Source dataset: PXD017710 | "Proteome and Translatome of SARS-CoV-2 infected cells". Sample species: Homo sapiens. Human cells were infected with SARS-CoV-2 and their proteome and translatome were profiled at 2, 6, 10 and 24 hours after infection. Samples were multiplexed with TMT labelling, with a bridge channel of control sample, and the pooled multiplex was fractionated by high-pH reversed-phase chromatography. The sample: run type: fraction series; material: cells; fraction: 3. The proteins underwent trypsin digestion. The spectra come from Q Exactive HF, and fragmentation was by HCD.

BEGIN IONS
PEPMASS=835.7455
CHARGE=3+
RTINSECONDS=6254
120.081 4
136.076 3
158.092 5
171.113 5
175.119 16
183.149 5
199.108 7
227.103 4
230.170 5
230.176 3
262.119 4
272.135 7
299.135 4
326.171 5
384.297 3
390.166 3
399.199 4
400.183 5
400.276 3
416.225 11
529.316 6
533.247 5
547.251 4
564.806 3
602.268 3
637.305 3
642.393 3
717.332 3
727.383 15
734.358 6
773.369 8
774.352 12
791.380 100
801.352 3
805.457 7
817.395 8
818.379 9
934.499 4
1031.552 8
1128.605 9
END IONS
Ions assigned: b5 (791.380) | y1 (175.119) | b5-64 (727.383) | y4 (416.225) | y10 (1128.605) | y9 (1031.552) | b5-18 (773.369) | y7 (805.457) | internal TP (199.108) | b3 (529.316) | internal TP-28 (171.113) | whole tag (230.170) | y1-17 (158.092) | internal DPI (326.171) | internal PE (227.103) | y4-17 (399.199) | y8 (934.499) | b2 (400.276) | y10^2 (564.806) | internal PEY (390.166) | immonium Y (136.076) | y6 (642.393)
Sequence: [TMT6plex]-GLEM[Oxidation]DPIDC[Carbamidomethyl]TPPEYILPGSR, high, 99%
Mods: a TMT 6/10/11-plex tag on the N-terminus, oxidation on M4 and carbamidomethylation on C9
Formula: C106[13C]4H174N25[15N]O36S2
Mass error: +0.7 ppm
Matched intensity: 72%
Protein match: Clustered mitochondria protein homolog (CLUH, O75153)
Protein positions: 176-195
Species: Homo sapiens